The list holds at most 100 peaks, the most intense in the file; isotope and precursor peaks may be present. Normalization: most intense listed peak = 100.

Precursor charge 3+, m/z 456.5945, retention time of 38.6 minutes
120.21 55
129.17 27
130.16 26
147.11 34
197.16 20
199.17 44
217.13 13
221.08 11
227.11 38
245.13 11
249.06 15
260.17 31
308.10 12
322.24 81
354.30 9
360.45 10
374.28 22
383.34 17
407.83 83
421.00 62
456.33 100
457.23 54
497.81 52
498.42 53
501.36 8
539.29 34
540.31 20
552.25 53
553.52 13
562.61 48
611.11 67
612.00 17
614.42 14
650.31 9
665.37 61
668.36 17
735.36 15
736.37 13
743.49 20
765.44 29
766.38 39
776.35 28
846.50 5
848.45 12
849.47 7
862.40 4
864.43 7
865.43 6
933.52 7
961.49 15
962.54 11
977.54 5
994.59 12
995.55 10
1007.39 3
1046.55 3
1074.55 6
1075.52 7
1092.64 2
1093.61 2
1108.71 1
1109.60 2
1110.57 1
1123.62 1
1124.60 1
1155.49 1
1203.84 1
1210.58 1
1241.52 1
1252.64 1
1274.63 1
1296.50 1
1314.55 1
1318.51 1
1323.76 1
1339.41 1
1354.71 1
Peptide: FPEPARVDPVLK
How sure: good, 90%
Modified residues: none; Calculated mass: 1366.7609 Da; Share of listed intensity explained: 34%; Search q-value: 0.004; Protein match: Beta-1,4 N-acetylgalactosaminyltransferase 2 (B4galnt2, Q09199)
Ion assignments: [(120.21, "imm. F"), (129.17, "y1-H2O"), (147.11, "y1"), (217.13, "a2"), (227.11, "b2-H2O"), (245.13, "b2"), (260.17, "y2"), (374.28, "b3"), (407.83, "y11(3+)"), (497.81, "y9(2+)"), (553.52, "y10-H2O(2+) or y5-H2O"), (562.61, "y10(2+)"), (611.11, "y11(2+)"), (977.54, "y9-NH3"), (994.59, "y9"), (1123.62, "y10"), (1124.60, "y10 M+1")]

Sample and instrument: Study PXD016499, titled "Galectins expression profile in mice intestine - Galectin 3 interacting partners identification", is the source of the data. Sampled organism(s): Mus musculus. Sample details: strain: C57BL/6; material: jejunum enterocytes. The proteins underwent trypsin digestion. Fragmentation used: HCD. Fragment m/z values are accurate only to about 0.5.